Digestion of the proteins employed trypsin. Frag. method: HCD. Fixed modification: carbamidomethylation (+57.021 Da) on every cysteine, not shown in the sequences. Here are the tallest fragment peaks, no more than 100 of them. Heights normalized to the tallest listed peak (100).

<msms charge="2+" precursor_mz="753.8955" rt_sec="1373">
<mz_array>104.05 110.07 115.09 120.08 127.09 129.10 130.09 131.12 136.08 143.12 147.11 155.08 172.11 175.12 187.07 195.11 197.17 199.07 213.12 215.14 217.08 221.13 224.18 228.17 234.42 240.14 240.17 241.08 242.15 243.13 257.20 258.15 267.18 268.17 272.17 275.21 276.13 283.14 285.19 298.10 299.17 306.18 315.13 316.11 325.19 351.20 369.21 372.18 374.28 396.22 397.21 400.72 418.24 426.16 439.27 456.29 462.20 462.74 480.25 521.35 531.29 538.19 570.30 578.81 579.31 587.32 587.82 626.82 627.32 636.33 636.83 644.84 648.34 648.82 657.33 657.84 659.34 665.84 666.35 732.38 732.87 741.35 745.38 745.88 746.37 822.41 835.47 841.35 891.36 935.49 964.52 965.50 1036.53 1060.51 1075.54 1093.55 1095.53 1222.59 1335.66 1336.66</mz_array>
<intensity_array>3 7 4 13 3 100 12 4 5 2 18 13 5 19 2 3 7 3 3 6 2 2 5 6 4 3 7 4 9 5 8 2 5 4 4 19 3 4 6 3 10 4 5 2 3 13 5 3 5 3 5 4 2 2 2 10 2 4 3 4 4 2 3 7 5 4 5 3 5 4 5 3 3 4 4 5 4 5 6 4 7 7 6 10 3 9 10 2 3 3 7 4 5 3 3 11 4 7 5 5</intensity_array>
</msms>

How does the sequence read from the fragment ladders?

The precursor, m/z 753.8955 with charge state 2+, has neutral mass 1505.776 Da.

From the C-terminus, the y series, with water plus one proton (19.018) as its origin:
y1 147.11: +128.09 = K
y2 275.21: +128.10 = K
y3 374.28: +99.07 = V
y4 521.35: +147.07 = F
y? 835.47: +314.12 = perhaps Q + W (order unknown)
y? 964.52: +129.05 = E
y? 1093.55: +129.03 = E
y? 1222.59: +129.04 = E
Delta (MH+ - last y): 284.19 = perhaps K + R (order unknown)

For the b series, read from the N-terminus and start from a proton (1.007):
b1 172.11: +171.10 = K with the terminal +43.01
b2 285.19: +113.08 = L/I

These singly charged ions give only part of the sequence: [+43.0058]-KLEEE{314.12}FVKK. L = Leu or Ile.

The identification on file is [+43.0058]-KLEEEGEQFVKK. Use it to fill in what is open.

The gap of 314.12 is GEQ, calculated 314.123.
Total: 1505.773 Da calculated, 1505.776 Da from the precursor.

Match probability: 0.99
Assigned peaks:
- 129.10: y1-H2O
- 275.21: y2
- 147.11: y1
- 120.08: imm(F)
- 130.09: y1-NH3
- 1093.55: y9
- 745.88: precursor-NH3^2 M+1
- 835.47: y7
- 257.20: a2
- 964.52: y8
- 1222.59: y10
- 745.38: precursor-NH3^2
- 285.19: b2
- 267.18: b2-H2O
- 397.21: b3-NH3
- 374.28: y3
- 172.11: b1
- 315.13: int(GEQ)
- 659.34: y11-H2O^2
- 268.17: b2-NH3
- 521.35: y4
- 1075.54: y9-H2O
- 372.18: int(LEE)
- 298.10: int(EEG-H2O)
- 396.22: b3-H2O
- 418.24: y7^2
- 841.35: b7-NH3
- 316.11: int(EEG)